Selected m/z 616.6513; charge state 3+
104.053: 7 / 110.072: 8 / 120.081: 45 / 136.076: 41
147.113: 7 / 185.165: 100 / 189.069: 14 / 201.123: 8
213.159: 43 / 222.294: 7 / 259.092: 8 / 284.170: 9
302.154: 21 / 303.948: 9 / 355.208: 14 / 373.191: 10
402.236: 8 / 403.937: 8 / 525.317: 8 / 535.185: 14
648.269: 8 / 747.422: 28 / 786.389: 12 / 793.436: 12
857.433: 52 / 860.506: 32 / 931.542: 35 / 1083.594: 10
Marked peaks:
  147.113 y1
  284.170 y2
  355.208 y3
  525.317 y5
  786.389 y7
  857.433 y8
  1083.594 y10
  213.159 b2
  185.165 a2
  259.092 int(EE)
  104.053 M immonium
  110.072 H immonium
  120.081 F immonium
Putative IDs:
- LVEEFM[Oxidation]LLANM[Oxidation]AVAHK	99%
Modifications: oxidation on M6 and oxidation on M11
Calculated mass: 1846.9321 Da
Share of listed intensity explained: 56%
Bonds covered: 8 of 15
Protein: DIS3-like exonuclease 2 (Dis3l2, Q8CI75)
Protein positions: 579-594
Observed mass: 1846.932 Da
Residues the ladder does not order: L1-V2, E3-M6, N10-M11, A12-V13

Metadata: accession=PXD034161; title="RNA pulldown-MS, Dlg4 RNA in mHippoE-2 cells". Sample organism: Mus musculus. Sample details: strain: mHippoE-2; material: hippocampal cell line lysate; extract: RNA pulldown, streptavidin-agarose, biotin elution. Peptides were generated by digestion with trypsin. Spectra were acquired on Q Exactive HF.